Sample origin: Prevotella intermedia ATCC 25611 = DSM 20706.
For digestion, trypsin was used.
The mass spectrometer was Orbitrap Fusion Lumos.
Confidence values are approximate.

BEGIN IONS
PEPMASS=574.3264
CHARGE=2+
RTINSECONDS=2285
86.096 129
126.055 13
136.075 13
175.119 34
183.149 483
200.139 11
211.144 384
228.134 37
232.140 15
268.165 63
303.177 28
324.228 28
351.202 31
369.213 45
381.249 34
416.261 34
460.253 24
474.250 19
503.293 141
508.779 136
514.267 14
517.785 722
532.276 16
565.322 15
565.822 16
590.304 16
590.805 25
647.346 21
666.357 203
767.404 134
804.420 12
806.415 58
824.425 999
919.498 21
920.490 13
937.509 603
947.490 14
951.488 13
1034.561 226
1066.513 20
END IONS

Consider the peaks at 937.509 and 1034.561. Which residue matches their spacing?
Measured gap 97.052 versus residue mass 97.053: a match to proline (P).

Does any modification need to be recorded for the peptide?
No, none to report.

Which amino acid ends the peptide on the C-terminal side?
Arginine (R)

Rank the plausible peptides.
IPLGTYSLAGR, 99%

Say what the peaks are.
imm(L/I) = 86.096; imm(Y) = 136.075; y1 = 175.119; a2 = 183.149; b2 = 211.144; y2 = 232.140; int. PLG = 268.165; y3 = 303.177; b3 = 324.228; int. PLGT = 369.213; b4 = 381.249; y4 = 416.261; y9-H2O(2+) = 460.253; y5 = 503.293; y10-H2O(2+) = 508.779; y10(2+) = 517.785; int. PLGTY = 532.276; parent-H2O(2+) = 565.322; parent-H2O(2+) iso1 = 565.822; y6 = 666.357; y7 = 767.404; y8-H2O = 806.415; y8 = 824.425; y9-H2O = 919.498; y9-NH3 = 920.490; y9 = 937.509; y10 = 1034.561

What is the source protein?
Bacterial surface antigen (D15) domain-containing protein (CTM50_02715, A0A2D3N9E5), residues 73 to 83 (other genes whose proteins hold it: 13).

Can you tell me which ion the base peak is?
m/z 824.425 is due to y8, that is, the last 8 residues (GTYSLAGR), charge 1+.